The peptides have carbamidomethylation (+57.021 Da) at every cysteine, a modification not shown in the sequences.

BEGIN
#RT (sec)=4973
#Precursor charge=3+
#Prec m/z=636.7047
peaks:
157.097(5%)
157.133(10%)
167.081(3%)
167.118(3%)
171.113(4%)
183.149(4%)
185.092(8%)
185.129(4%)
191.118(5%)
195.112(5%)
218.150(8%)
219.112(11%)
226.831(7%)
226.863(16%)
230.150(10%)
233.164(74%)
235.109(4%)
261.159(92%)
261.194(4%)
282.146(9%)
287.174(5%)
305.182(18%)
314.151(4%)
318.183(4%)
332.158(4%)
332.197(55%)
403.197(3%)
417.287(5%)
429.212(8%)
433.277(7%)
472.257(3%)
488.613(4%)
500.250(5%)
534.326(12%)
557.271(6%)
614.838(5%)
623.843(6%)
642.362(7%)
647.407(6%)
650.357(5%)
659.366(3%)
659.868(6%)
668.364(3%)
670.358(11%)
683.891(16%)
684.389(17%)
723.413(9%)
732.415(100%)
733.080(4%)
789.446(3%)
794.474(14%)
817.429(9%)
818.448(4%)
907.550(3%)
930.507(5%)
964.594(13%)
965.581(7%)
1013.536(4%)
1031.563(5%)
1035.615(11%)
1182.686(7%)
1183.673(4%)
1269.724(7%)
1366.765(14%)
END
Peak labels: {"218.150": "y2", "305.182": "y3", "433.277": "y4", "534.326": "y5", "647.407": "y6", "794.474": "y7", "907.550": "y8", "964.594": "y9", "1035.615": "y10", "1182.686": "y11", "1269.724": "y12", "1366.765": "y13", "683.891": "y13^2", "732.415": "y14^2", "261.159": "b2", "332.197": "b3", "287.174": "y3-18", "723.413": "y14-18^2", "233.164": "a2", "157.097": "int(PS-28)", "157.133": "int(AI-28)", "167.081": "int(PS-18)", "167.118": "int(PP-28)", "171.113": "int(GI)", "185.092": "int(PS)", "185.129": "int(AI)", "191.118": "int(FA-28)", "195.112": "int(PP)", "219.112": "int(FA)", "230.150": "int(TK)", "235.109": "int(SF)", "282.146": "int(PPS)", "314.151": "int(PSF-18)", "318.183": "int(GIF)", "332.158": "int(PSF)", "403.197": "int(PSFA)", "429.212": "int(PPSF)", "500.250": "int(PPSFA)", "557.271": "int(PPSFAG)", "684.389": "y13^2 M+1"}
Possible peptides:
  IFAIPPSFAGIFLTKSAK - 0.99
PTMs: none; Molecular formula: C94H146N20O22; Calculated monoisotopic mass: 1907.0921 Da; Precursor error: +0.1 ppm; Source protein: Ig mu chain C region (IGHM, A0A3Q2H908); Position in protein: 351-368; Order not fixed by the main ion series: I1-F2, A17-K18

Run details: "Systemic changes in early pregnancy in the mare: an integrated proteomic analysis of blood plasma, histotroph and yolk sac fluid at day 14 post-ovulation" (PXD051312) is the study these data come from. The origin of the sample is Equus caballus. Conditions of this sample: health: non-pregnant; time: day 14 post-ovulation. For digestion, trypsin was used. The fragmentation method was HCD.